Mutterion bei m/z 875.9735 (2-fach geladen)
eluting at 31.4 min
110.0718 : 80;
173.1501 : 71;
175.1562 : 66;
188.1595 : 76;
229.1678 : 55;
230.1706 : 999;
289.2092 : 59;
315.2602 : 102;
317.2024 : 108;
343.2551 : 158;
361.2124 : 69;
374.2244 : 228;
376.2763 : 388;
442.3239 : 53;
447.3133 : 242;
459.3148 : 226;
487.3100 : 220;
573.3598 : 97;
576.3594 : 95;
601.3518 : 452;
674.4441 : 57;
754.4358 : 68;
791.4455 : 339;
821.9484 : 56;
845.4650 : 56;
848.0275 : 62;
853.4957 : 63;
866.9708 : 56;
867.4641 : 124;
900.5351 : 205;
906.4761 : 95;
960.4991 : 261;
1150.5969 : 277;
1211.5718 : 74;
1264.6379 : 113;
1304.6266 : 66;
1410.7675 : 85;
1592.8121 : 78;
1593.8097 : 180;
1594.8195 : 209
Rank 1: (+229.16)-SGINPFDSQEAK(+229.16)
Probability correct: 99%
Other contenders: -
Formula: C71[13C]8H125N17[15N]2O25 | Precursor error: +1.2 ppm | Matched intensity: 71% | Bond coverage: 9 of 11 | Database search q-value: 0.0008 | Source protein: COP9 signalosome complex subunit 2 (COPS2, P61201) | Location: 289-300 | Species: Homo sapiens | Neutral mass: 1749.932 Da
Annotated peaks:
376.2763	y1 +K(+229.16)
447.3133	y2 +A
576.3594	y3 +E
791.4455	y5 +SQ
906.4761	y6 +D
1150.5969	y8 +PF
1264.6379	y9 +N
317.2024	b1 +(+229.16)-S
374.2244	b2 +G
487.3100	b3 +I
601.3518	b4 +N
845.4650	b6 +PF
960.4991	b7 +D
1304.6266	b10 +SQE
289.2092	a1
459.3148	a3
573.3598	a4
866.9708	precursor-H2O++
867.4641	precursor-NH3++
230.1706	tag ion

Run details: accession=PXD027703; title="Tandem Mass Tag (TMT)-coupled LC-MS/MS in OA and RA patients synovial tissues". Source species: Homo sapiens. The enzyme used for digestion was trypsin. How were the spectra acquired? On Q Exactive, using HCD.